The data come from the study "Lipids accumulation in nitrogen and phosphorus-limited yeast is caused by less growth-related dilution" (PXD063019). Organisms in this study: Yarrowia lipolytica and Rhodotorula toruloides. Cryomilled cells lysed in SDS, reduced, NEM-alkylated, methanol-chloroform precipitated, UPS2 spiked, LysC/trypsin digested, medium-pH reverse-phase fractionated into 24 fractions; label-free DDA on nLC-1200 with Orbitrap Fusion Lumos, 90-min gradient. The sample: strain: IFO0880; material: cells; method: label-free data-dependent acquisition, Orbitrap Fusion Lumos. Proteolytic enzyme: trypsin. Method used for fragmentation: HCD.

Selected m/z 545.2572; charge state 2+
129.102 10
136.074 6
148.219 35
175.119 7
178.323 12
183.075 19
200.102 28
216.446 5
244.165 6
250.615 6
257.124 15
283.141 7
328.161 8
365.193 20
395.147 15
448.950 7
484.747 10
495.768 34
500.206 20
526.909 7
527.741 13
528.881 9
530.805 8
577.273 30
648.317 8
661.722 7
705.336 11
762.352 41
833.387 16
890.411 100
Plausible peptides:
* AQGAGGAPDW[Trp->Kynurenin]R 0.90
Modified residues: oxidation to kynurenine on W10; Molecular formula: C45H68N16O16; Precursor error: -0.1 ppm; Cleavages seen: 7 of 10; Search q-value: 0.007
Ion assignments: {"y9": 890.411, "y7": 762.352, "y4": 577.273, "b2": 200.102, "y2": 365.193, "b2-NH3": 183.075, "y8": 833.387, "b3": 257.124, "y6": 705.336, "b4": 328.161, "y1": 175.119, "GGAP internal": 283.141}